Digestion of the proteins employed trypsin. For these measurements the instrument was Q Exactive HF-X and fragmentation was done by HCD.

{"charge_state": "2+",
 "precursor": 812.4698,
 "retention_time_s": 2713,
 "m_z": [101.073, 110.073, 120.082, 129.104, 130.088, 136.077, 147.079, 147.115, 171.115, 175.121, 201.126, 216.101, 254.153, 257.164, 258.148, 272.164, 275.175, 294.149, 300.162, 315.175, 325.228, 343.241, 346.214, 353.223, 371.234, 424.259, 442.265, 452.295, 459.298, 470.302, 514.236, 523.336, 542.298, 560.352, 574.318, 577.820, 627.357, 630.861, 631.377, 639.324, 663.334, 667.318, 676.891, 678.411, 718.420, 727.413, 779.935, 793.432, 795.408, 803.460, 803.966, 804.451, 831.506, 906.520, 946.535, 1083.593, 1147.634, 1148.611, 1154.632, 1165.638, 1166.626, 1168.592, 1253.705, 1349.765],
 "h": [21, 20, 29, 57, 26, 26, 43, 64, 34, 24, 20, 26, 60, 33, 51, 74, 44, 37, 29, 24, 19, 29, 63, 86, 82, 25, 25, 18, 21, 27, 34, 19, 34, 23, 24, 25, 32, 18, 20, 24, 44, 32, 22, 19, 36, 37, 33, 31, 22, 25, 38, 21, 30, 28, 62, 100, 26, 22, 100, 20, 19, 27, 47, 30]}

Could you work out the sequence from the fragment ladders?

Precursor record: m/z 812.4698 | charge 2+ | neutral mass 1622.925 Da.

y ions in order from the C-terminus, measured from water plus a proton (19.018):
y1 147.115: +128.097 = K
y2 275.175: +128.060 = Q
y3 346.214: +71.039 = A
y4 459.298: +113.084 = L/I
y5 560.352: +101.054 = T
y7 718.420: +158.068 = a gap (could be A + S, or G + T, in either order)
y8 831.506: +113.086 = L/I
y9 946.535: +115.029 = D
y10 1083.593: +137.058 = H
y11 1154.632: +71.039 = A
y12 1253.705: +99.073 = V
Last y ion to whole peptide (MH+): 370.23 = an unassigned stretch

b fragments, read from the N-terminus, starting with one proton (1.007):
b2 171.115: +170.108 = a gap (could be A + V, or G + L/I, in either order)
b3 272.164: +101.049 = T
b4 371.234: +99.070 = V
b5 470.302: +99.068 = V
b 793.432: +323.130 = a gap (could be H + W, in either order)
b 906.520: +113.088 = L/I
b 1165.638: +259.118 = a gap (could be C + R, or K + M, or M + Q, in either order)
b 1349.765: +184.127 = a gap (could be A + L/I, in either order)
Taking water and the last b ion from MH+ leaves 256.16 = a gap (could be K + Q, in either order)

Putting the steps together: (170.108 Da)TVVAHDL(158.068 Da)TLAQK. This is not a full sequence. Each L may be isoleucine.

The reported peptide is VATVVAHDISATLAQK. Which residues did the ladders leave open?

170.108: VA, 170.106 by calculation
158.068: SA, 158.069 by calculation
The peptide's calculated mass is 1622.899 Da.

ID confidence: firm
Assigned peaks:
- 101.07: imm Q
- 110.07: imm H
- 129.10: y1-18
- 130.09: y1-17
- 147.12: y1
- 171.12: b2
- 201.13: TV internal
- 254.15: b3-18
- 257.16: y2-18
- 258.15: y2-17
- 272.16: b3
- 275.18: y2
- 343.24: a4
- 346.21: y3
- 353.22: b4-18
- 371.23: b4
- 452.30: b5-18
- 459.30: y4
- 470.30: b5
- 523.34: b6-18
- 542.30: y10^2
- 560.35: y5
- 574.32: b12-18^2
- 577.82: y11^2
- 627.36: y12^2
- 630.86: b13-18^2
- 676.89: y13^2
- 718.42: y7
- 727.41: y14^2
- 793.43: b8
- 803.46: p-18^2
- 803.97: p-18^2 M+1
- 831.51: y8
- 906.52: b9
- 946.54: y9
- 1083.59: y10
- 1147.63: b12-18
- 1154.63: y11
- 1165.64: b12
- 1253.71: y12
- 1349.77: b14